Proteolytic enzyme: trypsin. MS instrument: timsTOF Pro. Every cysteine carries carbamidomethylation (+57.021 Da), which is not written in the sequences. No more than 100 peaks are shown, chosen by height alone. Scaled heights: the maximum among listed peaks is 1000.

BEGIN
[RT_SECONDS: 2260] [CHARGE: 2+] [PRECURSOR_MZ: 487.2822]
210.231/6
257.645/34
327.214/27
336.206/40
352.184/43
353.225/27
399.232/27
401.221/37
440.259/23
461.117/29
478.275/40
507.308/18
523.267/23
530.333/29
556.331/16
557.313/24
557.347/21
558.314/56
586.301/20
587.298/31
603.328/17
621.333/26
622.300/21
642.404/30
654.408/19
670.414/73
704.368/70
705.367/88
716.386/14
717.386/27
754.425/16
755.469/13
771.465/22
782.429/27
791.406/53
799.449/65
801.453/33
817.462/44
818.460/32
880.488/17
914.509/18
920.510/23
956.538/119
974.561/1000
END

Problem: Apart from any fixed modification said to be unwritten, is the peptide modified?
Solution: No, nothing to report.

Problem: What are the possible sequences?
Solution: RITWLER
Assignment confidence: 0.99
Competing matches: n/a

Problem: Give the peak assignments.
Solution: {"353.225": "b3-H2O", "399.232": "y3-H2O", "478.275": "parent-H2O^2+", "557.313": "b4", "586.301": "y4-NH3", "603.328": "y4", "670.414": "b5", "704.368": "y5", "782.429": "b6-NH3", "799.449": "b6", "817.462": "y6", "818.460": "y6 isotope"}